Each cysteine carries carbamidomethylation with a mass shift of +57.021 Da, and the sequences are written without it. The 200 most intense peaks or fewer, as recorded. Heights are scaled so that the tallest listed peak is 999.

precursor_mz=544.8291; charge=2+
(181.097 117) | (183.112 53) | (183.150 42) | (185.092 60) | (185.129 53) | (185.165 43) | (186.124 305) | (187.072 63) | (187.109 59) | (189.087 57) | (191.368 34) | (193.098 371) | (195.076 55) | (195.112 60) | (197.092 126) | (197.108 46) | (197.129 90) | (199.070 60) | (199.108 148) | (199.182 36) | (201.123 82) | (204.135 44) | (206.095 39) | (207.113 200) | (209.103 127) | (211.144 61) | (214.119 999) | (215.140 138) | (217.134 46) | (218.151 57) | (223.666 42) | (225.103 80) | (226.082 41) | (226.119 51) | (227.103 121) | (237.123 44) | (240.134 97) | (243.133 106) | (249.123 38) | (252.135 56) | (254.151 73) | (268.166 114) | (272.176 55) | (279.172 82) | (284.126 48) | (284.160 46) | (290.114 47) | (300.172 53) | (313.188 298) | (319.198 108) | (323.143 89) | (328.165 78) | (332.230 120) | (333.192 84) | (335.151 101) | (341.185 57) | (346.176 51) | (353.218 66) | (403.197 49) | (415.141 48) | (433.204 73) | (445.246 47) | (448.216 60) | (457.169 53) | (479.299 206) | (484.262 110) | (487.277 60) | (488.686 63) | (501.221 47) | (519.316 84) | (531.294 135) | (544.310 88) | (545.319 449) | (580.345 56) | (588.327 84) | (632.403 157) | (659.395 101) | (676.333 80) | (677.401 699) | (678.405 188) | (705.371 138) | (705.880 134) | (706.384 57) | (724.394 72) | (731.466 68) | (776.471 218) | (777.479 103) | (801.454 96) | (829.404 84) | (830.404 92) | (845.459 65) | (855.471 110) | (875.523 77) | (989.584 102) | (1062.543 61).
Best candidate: VNVVPTFGKK
Estimated confidence: 98%
Not ruled out: nothing close
Modified residues: none
Molecular formula: C51H85N13O13
Precursor error: +4.3 ppm
Backbone bonds with an ion: 7 of 9
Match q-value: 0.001
Organism: Homo sapiens
Specificity: one end was not made by the enzyme
Order not fixed by the main ion series: G8-K10
Fragment matches:
214.119  b2
677.401  y6
186.124  a2
313.188  b3
776.471  y7
479.299  y4
678.405  y6 iso1
531.294  int(PTFGK)
197.092  b2-17
332.230  y3
777.479  y7 iso1
989.584  y9
659.395  y6-18
333.192  int(FGK)
328.165  int(PTF-18)
580.345  y5
346.176  int(PTF)
403.197  int(PTFG)
445.246  int(VPTF)

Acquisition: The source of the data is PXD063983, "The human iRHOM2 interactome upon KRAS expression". The biological source of the sample is Homo sapiens. The sample: material: cells (anti-HA immunoprecipitate); genotype: HA-iRhom2 wild type; treatment: GFP control; medium: DMEM high glucose with 10% FBS; extract: anti-HA pull-down, on-bead tryptic digest. Cleaved with trypsin. Instrument: Q Exactive (fragmentation by HCD).